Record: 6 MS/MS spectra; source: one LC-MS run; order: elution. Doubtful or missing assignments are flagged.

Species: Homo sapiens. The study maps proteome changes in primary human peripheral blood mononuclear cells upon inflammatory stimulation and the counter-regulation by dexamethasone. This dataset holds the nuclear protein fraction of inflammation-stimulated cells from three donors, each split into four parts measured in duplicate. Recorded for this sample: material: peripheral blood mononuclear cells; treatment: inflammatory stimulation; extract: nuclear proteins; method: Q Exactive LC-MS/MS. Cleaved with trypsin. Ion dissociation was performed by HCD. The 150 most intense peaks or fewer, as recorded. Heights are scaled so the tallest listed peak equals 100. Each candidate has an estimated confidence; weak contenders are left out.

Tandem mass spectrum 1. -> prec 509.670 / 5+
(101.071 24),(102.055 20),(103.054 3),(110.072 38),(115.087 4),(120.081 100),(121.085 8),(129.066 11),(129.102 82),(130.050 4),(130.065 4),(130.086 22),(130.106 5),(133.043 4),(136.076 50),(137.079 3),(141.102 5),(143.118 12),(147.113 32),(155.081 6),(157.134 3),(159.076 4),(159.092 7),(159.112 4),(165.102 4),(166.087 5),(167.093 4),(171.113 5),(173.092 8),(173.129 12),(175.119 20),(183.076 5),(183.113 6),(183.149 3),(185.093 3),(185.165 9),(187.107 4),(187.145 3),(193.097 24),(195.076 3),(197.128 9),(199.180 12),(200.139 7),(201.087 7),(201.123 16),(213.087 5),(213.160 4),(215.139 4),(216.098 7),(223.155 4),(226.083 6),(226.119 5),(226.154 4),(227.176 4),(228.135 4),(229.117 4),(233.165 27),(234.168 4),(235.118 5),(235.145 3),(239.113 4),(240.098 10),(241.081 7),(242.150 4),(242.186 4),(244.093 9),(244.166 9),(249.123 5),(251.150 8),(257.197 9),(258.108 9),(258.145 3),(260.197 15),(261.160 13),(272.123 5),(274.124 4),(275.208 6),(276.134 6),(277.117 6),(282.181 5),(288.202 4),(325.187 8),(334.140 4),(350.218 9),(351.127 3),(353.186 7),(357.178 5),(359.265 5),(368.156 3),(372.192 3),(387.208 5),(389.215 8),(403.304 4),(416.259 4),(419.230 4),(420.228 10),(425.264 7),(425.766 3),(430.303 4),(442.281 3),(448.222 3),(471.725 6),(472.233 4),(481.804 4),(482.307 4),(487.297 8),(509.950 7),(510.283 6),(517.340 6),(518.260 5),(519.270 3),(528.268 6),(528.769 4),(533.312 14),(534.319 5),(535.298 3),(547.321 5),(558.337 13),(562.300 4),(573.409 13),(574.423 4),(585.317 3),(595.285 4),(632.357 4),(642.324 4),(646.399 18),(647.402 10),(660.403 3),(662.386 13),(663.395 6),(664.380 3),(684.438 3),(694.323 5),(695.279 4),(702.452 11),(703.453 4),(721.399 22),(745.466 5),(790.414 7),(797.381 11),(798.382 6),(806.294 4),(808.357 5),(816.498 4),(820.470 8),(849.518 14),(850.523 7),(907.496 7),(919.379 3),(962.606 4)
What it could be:
1. LFQEQQNEGHGEALLFEGIKKK via the M+1 peak (0.50)
2. LFQEQQN(deam)EGHGEALLFEGIKKK (0.15)
3. LFQEQQ(deam)NEGHGEALLFEGIKKK (0.10)
4. LFQEQ(deam)QNEGHGEALLFEGIKKK (0.10)
Assignments for the first candidate:
y1: 147.113
y2: 275.208
y3: 403.304
y5: 573.409
y6: 702.452
y7: 849.518
y7 2+: 425.264
y8: 962.606
y8 2+: 481.804
b2: 261.160
b3: 389.215
b4: 518.260
y1-H2O: 129.102
y1-NH3: 130.086
y2-H2O: 257.197
y6-H2O: 684.438
y7-H2O 2+: 416.259
b3-NH3: 372.192
a2: 233.165
internal GEA-H2O: 240.098
internal GEA: 258.108
internal FEG: 334.140
immonium Q: 101.071
immonium E: 102.055
immonium H: 110.072
immonium F: 120.081
immonium F isotope: 121.085
a2 isotope: 234.168
y7 2+ isotope: 425.766
y8 2+ isotope: 482.307
y6 isotope: 703.453
y7 isotope: 850.523

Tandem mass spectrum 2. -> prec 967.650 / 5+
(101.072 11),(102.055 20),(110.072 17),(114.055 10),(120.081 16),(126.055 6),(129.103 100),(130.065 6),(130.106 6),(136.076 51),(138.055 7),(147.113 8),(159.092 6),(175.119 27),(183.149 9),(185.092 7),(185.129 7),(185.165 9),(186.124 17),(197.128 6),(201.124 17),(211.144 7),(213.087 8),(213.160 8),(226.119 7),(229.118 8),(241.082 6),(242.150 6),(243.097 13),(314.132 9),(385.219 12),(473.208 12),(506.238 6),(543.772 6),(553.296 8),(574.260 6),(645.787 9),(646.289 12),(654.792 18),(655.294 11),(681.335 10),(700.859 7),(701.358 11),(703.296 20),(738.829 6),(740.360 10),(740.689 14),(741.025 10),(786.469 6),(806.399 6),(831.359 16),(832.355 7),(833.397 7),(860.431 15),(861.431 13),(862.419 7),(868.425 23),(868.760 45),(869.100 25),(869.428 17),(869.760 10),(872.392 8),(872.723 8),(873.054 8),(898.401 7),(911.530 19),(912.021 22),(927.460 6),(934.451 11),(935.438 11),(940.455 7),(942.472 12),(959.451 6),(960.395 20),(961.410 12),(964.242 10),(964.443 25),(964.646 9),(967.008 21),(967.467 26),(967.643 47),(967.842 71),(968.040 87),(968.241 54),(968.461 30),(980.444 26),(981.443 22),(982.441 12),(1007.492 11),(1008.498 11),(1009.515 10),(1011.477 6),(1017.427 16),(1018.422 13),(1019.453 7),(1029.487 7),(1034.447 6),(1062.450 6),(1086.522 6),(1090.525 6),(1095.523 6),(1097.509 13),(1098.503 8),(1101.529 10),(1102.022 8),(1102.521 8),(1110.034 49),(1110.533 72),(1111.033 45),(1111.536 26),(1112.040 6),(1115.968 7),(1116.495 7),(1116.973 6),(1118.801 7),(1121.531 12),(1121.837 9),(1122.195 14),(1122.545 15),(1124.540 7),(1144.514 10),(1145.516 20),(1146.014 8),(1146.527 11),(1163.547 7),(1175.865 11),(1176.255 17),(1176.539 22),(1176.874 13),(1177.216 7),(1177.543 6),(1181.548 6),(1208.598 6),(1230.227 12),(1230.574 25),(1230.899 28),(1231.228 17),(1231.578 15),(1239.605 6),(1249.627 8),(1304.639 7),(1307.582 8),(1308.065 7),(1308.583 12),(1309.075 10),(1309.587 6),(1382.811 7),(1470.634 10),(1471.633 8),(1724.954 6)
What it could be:
1. NRSDTEQEGKYYSEEAEVDLRDPGRDYELYKYTC(cam)QELQR via the M+1 peak (0.90)
Assignments:
y1: 175.119
y6: 833.397
y7: 934.451
y8: 1097.509
y17 2+: 1110.034
y17 3+: 740.360
y20 3+: 868.425
y27 3+: 1121.531
y28 3+: 1175.865
y29 3+: 1230.227
b4: 473.208
b5: 574.260
b6: 703.296
b7: 831.359
b8: 960.395
b9: 1017.427
b10: 1145.516
b11: 1308.583
b11 2+: 654.792
b19 2+: 1115.968
b22 2+: 1308.065
b22 3+: 872.392
y17-NH3 2+: 1101.529
b11-H2O 2+: 645.787
b11-NH3 2+: 646.289
internal DLR: 385.219
immonium Q: 101.072
immonium E: 102.055
immonium Y: 136.076
b11 2+ isotope: 655.294
y17 3+ isotope: 740.689
y17 3+ 2nd isotope: 741.025
b7 isotope: 832.355
y20 3+ isotope: 868.760
y20 3+ 2nd isotope: 869.100
y20 3+ 3rd isotope: 869.428
b22 3+ isotope: 872.723
b22 3+ 2nd isotope: 873.054
b9 isotope: 1018.422
y8 isotope: 1098.503
y17-NH3 2+ isotope: 1102.022
y17-NH3 2+ 2nd isotope: 1102.521
y17 2+ isotope: 1110.533
y17 2+ 2nd isotope: 1111.033
y17 2+ 3rd isotope: 1111.536
b10 isotope: 1146.527
b11 isotope: 1309.587

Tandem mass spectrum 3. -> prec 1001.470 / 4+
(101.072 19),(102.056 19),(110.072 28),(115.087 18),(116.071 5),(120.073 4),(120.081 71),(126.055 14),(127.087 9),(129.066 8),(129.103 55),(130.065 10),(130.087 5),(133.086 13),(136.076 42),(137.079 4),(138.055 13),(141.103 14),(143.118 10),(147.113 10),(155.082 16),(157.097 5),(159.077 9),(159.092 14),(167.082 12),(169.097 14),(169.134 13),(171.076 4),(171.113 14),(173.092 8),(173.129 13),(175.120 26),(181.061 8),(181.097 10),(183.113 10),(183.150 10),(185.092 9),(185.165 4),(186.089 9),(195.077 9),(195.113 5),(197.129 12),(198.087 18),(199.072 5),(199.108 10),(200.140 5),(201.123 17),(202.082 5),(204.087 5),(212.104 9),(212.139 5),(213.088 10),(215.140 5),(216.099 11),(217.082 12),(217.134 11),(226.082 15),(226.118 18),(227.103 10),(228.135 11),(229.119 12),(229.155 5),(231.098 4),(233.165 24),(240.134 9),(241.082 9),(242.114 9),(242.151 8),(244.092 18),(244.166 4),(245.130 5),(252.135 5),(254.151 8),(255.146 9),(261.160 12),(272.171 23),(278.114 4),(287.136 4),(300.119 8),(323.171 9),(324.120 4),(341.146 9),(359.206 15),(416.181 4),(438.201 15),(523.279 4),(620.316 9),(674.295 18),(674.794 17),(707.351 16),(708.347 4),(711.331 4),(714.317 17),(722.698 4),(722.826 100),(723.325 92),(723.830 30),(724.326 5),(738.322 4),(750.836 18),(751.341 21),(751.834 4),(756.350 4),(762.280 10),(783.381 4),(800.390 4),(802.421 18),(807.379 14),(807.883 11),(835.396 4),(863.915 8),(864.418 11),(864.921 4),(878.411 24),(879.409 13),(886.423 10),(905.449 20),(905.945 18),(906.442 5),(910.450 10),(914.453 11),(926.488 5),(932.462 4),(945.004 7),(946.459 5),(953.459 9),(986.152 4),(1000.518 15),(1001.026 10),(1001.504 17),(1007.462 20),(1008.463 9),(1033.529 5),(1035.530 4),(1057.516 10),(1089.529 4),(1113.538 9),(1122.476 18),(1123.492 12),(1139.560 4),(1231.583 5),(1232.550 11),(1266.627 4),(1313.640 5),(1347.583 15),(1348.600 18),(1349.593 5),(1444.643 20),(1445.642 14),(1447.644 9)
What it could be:
1. LFFDKRDNSDFDLLTVSETANEPPQDEGNSFNSPR via the M+1 peak (0.90)
Assignments:
y1: 175.120
y2: 272.171
y3: 359.206
y5: 620.316
y6: 707.351
y8: 878.411
y9: 1007.462
y10: 1122.476
y12: 1347.583
y12 2+: 674.295
y13: 1444.643
y13 2+: 722.826
b2: 261.160
b12 2+: 750.836
b13 2+: 807.379
b14 2+: 863.915
b15 2+: 914.453
y2-NH3: 255.146
y11-H2O: 1232.550
y13-NH3 2+: 714.317
b7-NH3: 905.449
b19-H2O 2+: 1113.538
a2: 233.165
internal TAN: 287.136
internal PPQ: 323.171
internal NEP: 341.146
internal NEPP: 438.201
immonium Q: 101.072
immonium E: 102.056
immonium F: 120.081
y12 2+ isotope: 674.794
y13 2+ isotope: 723.325
y13 2+ 2nd isotope: 723.830
y13 2+ 3rd isotope: 724.326
b12 2+ isotope: 751.341
b13 2+ isotope: 807.883
b14 2+ isotope: 864.418
b14 2+ 2nd isotope: 864.921
y8 isotope: 879.409
y9 isotope: 1008.463
y13 isotope: 1445.642

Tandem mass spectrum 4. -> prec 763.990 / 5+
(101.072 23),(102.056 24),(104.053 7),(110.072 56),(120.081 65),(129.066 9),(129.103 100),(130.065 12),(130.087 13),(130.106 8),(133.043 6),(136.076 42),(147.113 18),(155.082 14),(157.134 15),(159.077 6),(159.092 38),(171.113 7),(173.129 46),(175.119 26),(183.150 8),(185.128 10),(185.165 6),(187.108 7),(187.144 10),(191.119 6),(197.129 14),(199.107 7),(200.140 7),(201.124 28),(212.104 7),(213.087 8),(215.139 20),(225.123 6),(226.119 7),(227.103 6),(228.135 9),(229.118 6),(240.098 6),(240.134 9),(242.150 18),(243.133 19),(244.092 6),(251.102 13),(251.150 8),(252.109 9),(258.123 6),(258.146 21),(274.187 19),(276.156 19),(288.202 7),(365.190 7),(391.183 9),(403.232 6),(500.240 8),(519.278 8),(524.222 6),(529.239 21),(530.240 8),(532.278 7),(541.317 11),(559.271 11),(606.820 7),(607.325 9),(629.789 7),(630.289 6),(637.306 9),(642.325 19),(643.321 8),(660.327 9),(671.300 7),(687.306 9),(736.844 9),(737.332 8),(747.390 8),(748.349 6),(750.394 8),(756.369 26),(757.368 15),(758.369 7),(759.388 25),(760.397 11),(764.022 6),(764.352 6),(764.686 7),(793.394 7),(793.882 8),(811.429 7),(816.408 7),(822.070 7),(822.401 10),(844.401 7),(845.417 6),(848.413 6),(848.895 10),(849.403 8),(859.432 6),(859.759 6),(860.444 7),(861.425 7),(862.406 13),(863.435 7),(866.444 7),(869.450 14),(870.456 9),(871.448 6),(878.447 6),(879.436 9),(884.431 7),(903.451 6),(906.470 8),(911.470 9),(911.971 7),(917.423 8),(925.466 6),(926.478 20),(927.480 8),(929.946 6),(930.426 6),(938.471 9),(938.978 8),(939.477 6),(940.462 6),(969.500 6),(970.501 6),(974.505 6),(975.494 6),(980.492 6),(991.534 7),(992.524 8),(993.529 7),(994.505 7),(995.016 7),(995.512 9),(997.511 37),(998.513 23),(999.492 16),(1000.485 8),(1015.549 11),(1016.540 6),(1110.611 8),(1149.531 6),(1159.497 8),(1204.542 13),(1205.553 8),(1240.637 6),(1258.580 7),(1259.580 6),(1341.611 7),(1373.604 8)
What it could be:
1. DYIHINIGALELSANHNILQIVDVC(cam)HDVEKDEK via the M+1 peak (0.90)
Assignments:
y1: 147.113
y2: 276.156
y3: 391.183
y4: 519.278
y6: 747.390
y7: 862.406
y8: 999.492
y8 2+: 500.240
y9: 1159.497
y10: 1258.580
y10 2+: 629.789
y11: 1373.604
y11 2+: 687.306
y12 2+: 736.844
y13 2+: 793.394
y22 3+: 859.432
b4: 529.239
b5: 642.325
b6: 756.369
b7: 869.450
b8: 926.478
b9: 997.511
b10: 1110.611
b17 2+: 938.471
y1-H2O: 129.103
y1-NH3: 130.087
y2-H2O: 258.146
y6-H2O 2+: 365.190
y7-H2O: 844.401
y14-H2O 2+: 848.413
y14-NH3 2+: 848.895
b9-NH3: 980.492
b17-NH3 2+: 929.946
a2: 251.102
internal IGA: 242.150
immonium Q: 101.072
immonium E: 102.056
immonium H: 110.072
immonium C(cam): 133.043
immonium Y: 136.076
y1-H2O isotope: 130.106
b4 isotope: 530.240
y10 2+ isotope: 630.289
b6 isotope: 757.368
b6 2nd isotope: 758.369
y14-NH3 2+ isotope: 849.403
y22 3+ isotope: 859.759
b7 isotope: 870.456
b8 isotope: 927.480
b17 2+ isotope: 938.978
b17 2+ 2nd isotope: 939.477
b9 isotope: 998.513
y10 isotope: 1259.580

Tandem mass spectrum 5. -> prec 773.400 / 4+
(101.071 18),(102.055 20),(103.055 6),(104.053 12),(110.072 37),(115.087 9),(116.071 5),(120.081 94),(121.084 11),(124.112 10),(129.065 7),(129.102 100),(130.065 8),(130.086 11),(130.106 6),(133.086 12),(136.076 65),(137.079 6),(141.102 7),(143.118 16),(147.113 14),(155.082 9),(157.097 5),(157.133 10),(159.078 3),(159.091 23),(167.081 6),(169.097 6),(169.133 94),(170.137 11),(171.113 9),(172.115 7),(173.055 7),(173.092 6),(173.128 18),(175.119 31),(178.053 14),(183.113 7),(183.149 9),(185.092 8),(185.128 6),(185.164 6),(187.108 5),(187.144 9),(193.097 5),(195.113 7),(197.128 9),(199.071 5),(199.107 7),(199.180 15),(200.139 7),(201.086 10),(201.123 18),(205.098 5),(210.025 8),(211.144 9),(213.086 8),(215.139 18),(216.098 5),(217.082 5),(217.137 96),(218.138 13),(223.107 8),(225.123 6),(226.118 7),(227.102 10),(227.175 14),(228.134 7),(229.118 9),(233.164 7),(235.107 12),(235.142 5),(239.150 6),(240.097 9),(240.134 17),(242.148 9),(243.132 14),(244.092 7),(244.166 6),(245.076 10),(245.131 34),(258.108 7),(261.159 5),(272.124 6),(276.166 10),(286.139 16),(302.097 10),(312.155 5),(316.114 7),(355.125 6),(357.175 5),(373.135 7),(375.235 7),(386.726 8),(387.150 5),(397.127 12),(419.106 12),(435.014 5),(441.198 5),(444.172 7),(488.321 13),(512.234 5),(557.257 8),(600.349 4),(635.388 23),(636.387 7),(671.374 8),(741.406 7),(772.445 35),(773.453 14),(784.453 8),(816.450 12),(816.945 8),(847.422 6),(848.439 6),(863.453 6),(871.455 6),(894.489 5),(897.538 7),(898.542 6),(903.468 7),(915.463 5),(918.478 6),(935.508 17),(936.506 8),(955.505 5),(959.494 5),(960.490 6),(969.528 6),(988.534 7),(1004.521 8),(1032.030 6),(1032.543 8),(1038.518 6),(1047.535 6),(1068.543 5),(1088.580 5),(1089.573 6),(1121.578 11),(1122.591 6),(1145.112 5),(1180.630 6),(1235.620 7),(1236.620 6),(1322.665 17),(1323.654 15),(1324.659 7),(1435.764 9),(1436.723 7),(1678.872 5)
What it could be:
1. IMLGDEAALLEQKELLSNWYHFLVTR via the M+1 peak (0.55)
2. IMLGDEAALLEQ(deam)KELLSNWYHFLVTR (0.35)
The 1 Da shift has two readings: isotope or deamidation.
Assignments for the first candidate:
y1: 175.119
y2: 276.166
y3: 375.235
y4: 488.321
y5: 635.388
y6 2+: 386.726
y7: 935.508
y8: 1121.578
y9: 1235.620
y10: 1322.665
y11: 1435.764
y16 2+: 1032.030
y17 2+: 1088.580
y18 2+: 1145.112
y19 2+: 1180.630
b2: 245.131
y7-NH3: 918.478
y14-H2O 2+: 894.489
a2: 217.137
internal EAA: 272.124
internal LGD: 286.139
internal GDE: 302.097
internal DEA: 316.114
internal GDEA: 373.135
internal DEAA: 387.150
immonium Q: 101.071
immonium E: 102.055
immonium M: 104.053
immonium H: 110.072
immonium F: 120.081
immonium Y: 136.076
immonium W: 159.091
immonium F isotope: 121.084
immonium Y isotope: 137.079
a2 isotope: 218.138
y5 isotope: 636.387
y7 isotope: 936.506
y8 isotope: 1122.591
y9 isotope: 1236.620

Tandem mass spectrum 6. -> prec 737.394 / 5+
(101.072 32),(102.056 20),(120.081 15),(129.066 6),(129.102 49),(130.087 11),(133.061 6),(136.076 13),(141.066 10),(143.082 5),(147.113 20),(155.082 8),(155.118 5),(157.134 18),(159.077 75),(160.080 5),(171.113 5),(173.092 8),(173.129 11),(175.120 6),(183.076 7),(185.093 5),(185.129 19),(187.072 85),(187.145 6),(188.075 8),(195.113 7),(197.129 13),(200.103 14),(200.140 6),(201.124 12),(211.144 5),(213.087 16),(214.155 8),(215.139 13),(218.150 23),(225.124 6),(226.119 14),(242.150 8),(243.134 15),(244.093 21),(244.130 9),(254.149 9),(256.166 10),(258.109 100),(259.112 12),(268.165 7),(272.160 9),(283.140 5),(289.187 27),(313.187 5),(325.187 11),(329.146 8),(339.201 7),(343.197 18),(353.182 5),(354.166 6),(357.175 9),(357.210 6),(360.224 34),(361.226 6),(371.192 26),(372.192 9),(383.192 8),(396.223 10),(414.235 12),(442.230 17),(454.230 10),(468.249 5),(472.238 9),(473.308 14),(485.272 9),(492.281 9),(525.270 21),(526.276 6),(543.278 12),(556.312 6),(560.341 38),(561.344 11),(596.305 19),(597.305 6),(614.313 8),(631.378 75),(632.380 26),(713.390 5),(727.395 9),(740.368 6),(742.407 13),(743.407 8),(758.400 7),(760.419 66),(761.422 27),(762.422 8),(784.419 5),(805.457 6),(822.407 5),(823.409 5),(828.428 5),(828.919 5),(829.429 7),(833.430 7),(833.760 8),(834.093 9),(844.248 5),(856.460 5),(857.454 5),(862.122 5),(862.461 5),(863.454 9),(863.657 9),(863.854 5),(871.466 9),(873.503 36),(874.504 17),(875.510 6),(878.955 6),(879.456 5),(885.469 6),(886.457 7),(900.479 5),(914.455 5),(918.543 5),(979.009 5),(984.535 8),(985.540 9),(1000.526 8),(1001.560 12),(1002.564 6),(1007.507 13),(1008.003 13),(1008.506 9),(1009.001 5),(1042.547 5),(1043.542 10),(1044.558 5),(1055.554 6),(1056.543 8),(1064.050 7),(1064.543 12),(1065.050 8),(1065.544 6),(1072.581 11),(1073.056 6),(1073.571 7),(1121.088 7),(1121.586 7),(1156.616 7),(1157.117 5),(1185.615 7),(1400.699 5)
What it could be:
1. DAALATALGDKKSLEGDLEDLKDQIAQLEASLAAAK (0.99)
Assignments:
y1: 147.113
y2: 218.150
y3: 289.187
y4: 360.224
y5: 473.308
y6: 560.341
y7: 631.378
y8: 760.419
y9: 873.503
y10: 1001.560
b2: 187.072
b3: 258.109
b4: 371.192
b5: 442.230
b6: 543.278
b7: 614.313
b8: 727.395
b9: 784.419
b17 2+: 828.919
b18 2+: 885.469
b20 2+: 1007.507
b21 2+: 1064.050
b23 2+: 1185.615
b24 3+: 833.430
y1-H2O: 129.102
y1-NH3: 130.087
y2-H2O: 200.140
y2-NH3: 201.124
y3-NH3: 272.160
y4-NH3: 343.197
y8-H2O: 742.407
y10-NH3: 984.535
y10-H2O 2+: 492.281
b4-H2O: 353.182
b6-H2O: 525.270
b7-H2O: 596.305
a2: 159.077
a5: 414.235
internal AA: 143.082
internal AT-H2O: 155.082
internal AL-CO: 157.134
internal LG: 171.113
internal AT: 173.092
internal AL: 185.129
internal AQ: 200.103
internal QI-CO: 214.155
internal LE-CO: 215.139
internal LE-H2O: 225.124
internal QI: 242.150
internal LE: 243.134
internal DQ: 244.093
internal DK: 244.130
internal AAL: 256.166
internal QIA: 313.187
internal DQI: 357.175
internal DLKD: 472.238
internal LKDQ: 485.272
immonium Q: 101.072
immonium E: 102.056
a2 isotope: 160.080
b2 isotope: 188.075
b3 isotope: 259.112
y4 isotope: 361.226
b6-H2O isotope: 526.276
y6 isotope: 561.344
b7-H2O isotope: 597.305
y7 isotope: 632.380
y8-H2O isotope: 743.407
y8 isotope: 761.422
y8 2nd isotope: 762.422
b24 3+ isotope: 833.760
b24 3+ 2nd isotope: 834.093
y9 isotope: 874.504
y9 2nd isotope: 875.510
y10-NH3 isotope: 985.540
y10 isotope: 1002.564
b20 2+ isotope: 1008.003
b20 2+ 2nd isotope: 1008.506
b20 2+ 3rd isotope: 1009.001
b21 2+ isotope: 1064.543
b21 2+ 2nd isotope: 1065.050
b21 2+ 3rd isotope: 1065.544